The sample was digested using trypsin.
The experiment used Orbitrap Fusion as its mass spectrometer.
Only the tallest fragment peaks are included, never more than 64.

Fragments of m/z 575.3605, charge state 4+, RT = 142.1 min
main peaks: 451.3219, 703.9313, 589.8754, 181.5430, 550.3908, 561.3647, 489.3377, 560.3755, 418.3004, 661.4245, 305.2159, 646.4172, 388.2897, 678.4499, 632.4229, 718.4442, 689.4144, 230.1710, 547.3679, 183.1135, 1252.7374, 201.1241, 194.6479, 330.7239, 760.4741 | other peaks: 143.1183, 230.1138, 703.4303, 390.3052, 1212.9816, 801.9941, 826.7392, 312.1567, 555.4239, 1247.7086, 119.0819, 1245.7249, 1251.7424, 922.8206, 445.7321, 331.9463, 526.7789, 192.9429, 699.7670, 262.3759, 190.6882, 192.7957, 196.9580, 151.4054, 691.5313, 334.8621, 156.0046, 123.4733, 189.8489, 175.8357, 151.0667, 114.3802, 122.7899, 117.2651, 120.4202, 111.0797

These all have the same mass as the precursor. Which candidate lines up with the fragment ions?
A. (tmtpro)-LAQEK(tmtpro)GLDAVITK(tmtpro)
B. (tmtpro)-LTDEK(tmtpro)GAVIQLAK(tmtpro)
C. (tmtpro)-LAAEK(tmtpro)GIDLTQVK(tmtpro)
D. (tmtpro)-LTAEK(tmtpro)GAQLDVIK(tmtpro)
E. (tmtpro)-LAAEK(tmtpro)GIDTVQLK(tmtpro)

C: (tmtpro)-LAAEK(tmtpro)GIDLTQVK(tmtpro).

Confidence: 99%
Matched peaks: int TQ (230.1138) | intact tag (305.2159) | a1 (390.3052) | b1 (418.3004) | y1 (451.3219) | b2 (489.3377) | y2 (550.3908) | b3 (560.3755) | b5++ (561.3647) | b6++ (589.8754) | b7++ (646.4172) | y3-NH3 (661.4245) | y3 (678.4499) | b4 (689.4144) | b8++ (703.9313) | int K(tmtpro)GID (718.4442) | b9++ (760.4741) | b10-H2O++ (801.9941)